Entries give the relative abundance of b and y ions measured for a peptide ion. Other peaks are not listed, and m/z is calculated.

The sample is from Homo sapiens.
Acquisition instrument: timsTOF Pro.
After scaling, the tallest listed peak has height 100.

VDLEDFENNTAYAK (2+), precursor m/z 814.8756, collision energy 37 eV
218.150 80 y_2
328.187 100 b_3
381.213 49 y_3
452.250 50 y_4
553.298 59 y_5
572.256 61 b_5
667.341 62 y_6
719.325 31 b_6
781.384 55 y_7
848.367 35 b_7
910.427 58 y_8
1057.495 63 y_9
1172.522 58 y_10

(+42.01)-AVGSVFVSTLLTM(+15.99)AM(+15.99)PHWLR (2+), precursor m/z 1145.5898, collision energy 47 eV
855.429 90 y_6
890.462 86 b_9
1003.546 52 b_10
1116.630 49 b_11
1174.550 10 y_9
1287.634 100 y_10
1400.718 96 y_11
1501.765 100 y_12

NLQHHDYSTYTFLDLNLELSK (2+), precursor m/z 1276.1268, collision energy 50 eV
630.311 76 b_5
745.338 57 b_6
816.483 58 y_7
908.401 57 b_7
931.509 100 y_8
1191.662 25 y_10
1259.544 20 b_10
1507.660 56 b_12

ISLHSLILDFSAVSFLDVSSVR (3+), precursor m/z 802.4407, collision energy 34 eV
361.219 59 y_3
439.279 53 b_8²⁺
448.251 55 y_4
451.266 48 b_4
496.792 88 b_9²⁺
547.320 48 y_5
570.327 56 b_10²⁺
613.843 62 b_11²⁺
649.361 49 b_12²⁺
651.382 38 b_6
662.347 5 y_6
742.411 40 b_14²⁺
764.466 35 b_7
775.431 100 y_7
877.551 58 b_8
922.499 32 y_8
992.578 27 b_9
1009.531 43 y_9
1108.600 17 y_10
1179.637 36 y_11
1226.678 38 b_11
1266.669 27 y_12

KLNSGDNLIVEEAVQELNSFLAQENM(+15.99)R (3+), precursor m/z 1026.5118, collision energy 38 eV
436.197 45 y_3
478.264 51 b_9²⁺
565.240 40 y_4
592.320 43 b_11²⁺
692.359 47 b_13²⁺
693.298 32 y_5
729.353 38 b_7
741.894 100 b_14²⁺
764.336 42 y_6
798.378 61 y_13²⁺
842.437 28 b_8
870.444 65 b_16²⁺
877.420 10 y_7
883.431 15 y_15²⁺
926.986 75 b_17²⁺
955.521 26 b_9
984.008 67 b_18²⁺
1024.488 39 y_8
1027.524 57 b_19²⁺
1054.589 42 b_10
1111.520 24 y_9
1157.600 46 b_21²⁺
1193.118 44 b_22²⁺
1257.148 50 b_23²⁺
1338.647 38 y_11
1418.675 24 y_25²⁺

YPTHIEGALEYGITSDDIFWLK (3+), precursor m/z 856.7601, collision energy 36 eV
250.119 76 b_4²⁺
556.275 82 b_10²⁺
562.785 34 y_9²⁺
593.345 53 y_4
612.314 64 b_5
666.317 98 b_12²⁺
773.383 100 b_14²⁺
798.378 46 b_7
869.415 56 b_8
982.499 24 b_9
1023.515 76 y_8
1111.542 49 b_10
1124.562 15 y_9
1294.668 28 y_11

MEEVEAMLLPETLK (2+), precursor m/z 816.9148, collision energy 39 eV
261.090 66 b_2
361.245 44 y_3
390.133 32 b_3
489.201 39 b_4
490.287 44 y_4
587.340 86 y_5
618.244 30 b_5
689.281 22 b_6
700.424 79 y_6
813.508 58 y_7
820.322 100 b_7
933.406 20 b_8
944.549 29 y_8
1015.586 90 y_9
1046.490 25 b_9
1144.628 95 y_10
1243.697 28 y_11
1372.739 22 y_12

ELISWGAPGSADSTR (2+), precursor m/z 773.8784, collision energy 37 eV
243.134 86 b_2
443.250 65 b_4
549.263 30 y_5
636.295 32 y_6
686.351 6 b_6
693.316 33 y_7
790.369 100 y_8
861.406 32 y_9
918.428 64 y_10
1104.507 43 y_11
1191.539 38 y_12
1304.623 13 y_13

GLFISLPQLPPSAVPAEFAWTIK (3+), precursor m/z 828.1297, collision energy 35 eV
318.181 84 b_3
431.265 78 b_4
518.297 81 b_5
531.785 98 y_9²⁺
618.361 34 y_5
631.381 48 b_6
757.406 96 y_14²⁺
765.429 71 y_6
894.472 45 y_7
926.504 74 y_17²⁺
965.509 100 y_8
969.577 39 b_9
1062.562 61 y_9
1232.667 49 y_11
1321.751 52 b_13
1513.805 40 y_14